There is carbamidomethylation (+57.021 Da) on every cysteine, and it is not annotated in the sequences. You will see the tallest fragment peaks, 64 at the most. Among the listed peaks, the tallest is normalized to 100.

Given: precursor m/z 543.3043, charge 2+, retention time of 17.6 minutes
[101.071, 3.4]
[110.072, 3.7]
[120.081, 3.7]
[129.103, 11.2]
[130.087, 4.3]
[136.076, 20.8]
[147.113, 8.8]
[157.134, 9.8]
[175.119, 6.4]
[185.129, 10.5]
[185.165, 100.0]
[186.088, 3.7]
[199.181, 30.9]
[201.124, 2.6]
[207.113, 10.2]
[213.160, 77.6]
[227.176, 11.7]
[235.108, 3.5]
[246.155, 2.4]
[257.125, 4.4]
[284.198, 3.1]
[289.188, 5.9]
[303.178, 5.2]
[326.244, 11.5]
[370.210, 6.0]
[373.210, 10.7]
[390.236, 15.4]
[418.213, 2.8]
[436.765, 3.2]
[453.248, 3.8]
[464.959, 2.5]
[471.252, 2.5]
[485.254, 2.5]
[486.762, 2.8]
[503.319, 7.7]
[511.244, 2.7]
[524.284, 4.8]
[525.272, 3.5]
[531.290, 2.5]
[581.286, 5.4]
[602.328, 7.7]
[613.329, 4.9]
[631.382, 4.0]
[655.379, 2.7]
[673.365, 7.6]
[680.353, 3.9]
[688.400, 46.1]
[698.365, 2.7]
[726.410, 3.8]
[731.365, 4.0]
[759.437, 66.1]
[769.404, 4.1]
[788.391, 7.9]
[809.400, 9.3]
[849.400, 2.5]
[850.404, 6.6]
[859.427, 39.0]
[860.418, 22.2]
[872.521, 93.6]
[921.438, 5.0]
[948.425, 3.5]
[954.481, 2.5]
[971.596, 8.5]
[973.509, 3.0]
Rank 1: IIADAALDAGR
Estimated confidence: 90%
Mods: none | Elemental formula: C46H80N14O16 | Backbone bonds with an ion: 8 of 10 | Source protein: Ribosomal RNA large subunit methyltransferase I (rlmI, Q9KSA5) | Residues: 353-363 | Precursor neutral mass: 1084.594 Da | Residues the ladder does not order: L7-D8, A9-G10
Peak labels: 175.119 -> y1, 199.181 -> a2, 227.176 -> b2, 303.178 -> y3, 486.762 -> y10++, 531.290 -> y5, 602.328 -> y6, 673.365 -> y7, 788.391 -> y8, 859.427 -> y9
Likely co-fragmented peptide: IVIAGQITAAK, charge 2, m/z 542.84; its peaks: 147.113 -> y1, 213.160 -> b2, 289.188 -> y3, 326.244 -> b3, 390.236 -> y4, 503.319 -> y5, 631.382 -> y6, 688.400 -> y7, 759.437 -> y8, 872.521 -> y9, 971.596 -> y10

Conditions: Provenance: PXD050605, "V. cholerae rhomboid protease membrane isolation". Origin (species): Vibrio cholerae O1 biovar El Tor str. N16961. Sample conditions: strain: N16961; material: membrane fraction; fraction: gel band 10. Proteolysis: trypsin. Mass spectrometer used: Orbitrap Fusion Lumos.